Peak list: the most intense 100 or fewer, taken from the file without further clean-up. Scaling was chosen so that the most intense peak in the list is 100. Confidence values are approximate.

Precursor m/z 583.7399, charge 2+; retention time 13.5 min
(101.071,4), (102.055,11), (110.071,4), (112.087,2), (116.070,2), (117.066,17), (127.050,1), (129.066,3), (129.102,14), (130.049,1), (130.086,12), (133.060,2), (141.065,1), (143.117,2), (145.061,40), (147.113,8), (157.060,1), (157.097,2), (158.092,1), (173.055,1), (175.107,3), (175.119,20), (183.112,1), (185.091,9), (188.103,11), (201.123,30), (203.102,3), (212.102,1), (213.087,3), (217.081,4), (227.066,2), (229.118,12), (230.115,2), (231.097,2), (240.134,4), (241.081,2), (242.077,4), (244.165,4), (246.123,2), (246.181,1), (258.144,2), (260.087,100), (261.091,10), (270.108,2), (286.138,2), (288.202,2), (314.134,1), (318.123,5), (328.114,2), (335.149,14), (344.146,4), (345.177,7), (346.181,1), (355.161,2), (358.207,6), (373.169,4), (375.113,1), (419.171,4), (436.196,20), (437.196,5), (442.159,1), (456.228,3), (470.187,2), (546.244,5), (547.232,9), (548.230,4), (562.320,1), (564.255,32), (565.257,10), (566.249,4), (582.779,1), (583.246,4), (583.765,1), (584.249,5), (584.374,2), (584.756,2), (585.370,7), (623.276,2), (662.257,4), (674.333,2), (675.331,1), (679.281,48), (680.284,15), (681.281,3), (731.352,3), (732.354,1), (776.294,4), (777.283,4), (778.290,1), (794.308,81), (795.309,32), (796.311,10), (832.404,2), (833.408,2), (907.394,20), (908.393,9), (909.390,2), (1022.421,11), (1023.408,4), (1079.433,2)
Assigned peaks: 175.119 y1 +R, 335.149 y2 +C[Carbamidomethyl], 436.196 y3 +T, 564.255 y4 +Q, 679.281 y5 +D, 794.308 y6 +D, 907.394 y7 +L, 1022.421 y8 +D, 1079.433 y9 +G, 145.061 b2 +SG, 260.087 b3 +D, 373.169 b4 +L, 158.092 y1-NH3, 318.123 y2-NH3, 419.171 y3-NH3, 546.244 y4-H2O, 547.232 y4-NH3, 662.257 y5-NH3, 776.294 y6-H2O, 777.283 y6-NH3, 127.050 b2-H2O, 242.077 b3-H2O, 355.161 b4-H2O, 470.187 b5-H2O, 117.066 a2, 345.177 a4, 173.055 internal-GD, 201.123 internal-DL-CO, 212.102 internal-QT-H2O, 229.118 internal-DL, 230.115 internal-QT, 286.138 internal-GDL, 344.146 internal-DLD, 101.071 imm(Q), 112.087 imm(R-NH3), 261.091 b3+i, 346.181 a4+i, 437.196 y3+i, 565.257 y4+i, 680.284 y5+i, 681.281 y5+2i, 778.290 y6-NH3+i, 795.309 y6+i, 796.311 y6+2i, 908.393 y7+i, 909.390 y7+2i
Suggested sequence: SGDLDDQTC[Carbamidomethyl]R
Estimated probability: 99%
PTMs: carbamidomethylation on C9
Chemical formula: C43H71N15O21S
Precursor mass error: -1.5 ppm
Matched intensity: 77%
Species: Homo sapiens
Precursor neutral mass: 1165.465 Da
Stretches of unproven order: none

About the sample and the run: Taxonomy: Homo sapiens. Conditions of this sample: run type: fraction series; strain: HCCLM3; material: cells; health: hepatocellular carcinoma; method: Q Exactive, data-dependent LC-MS/MS. Fragmentation type: HCD.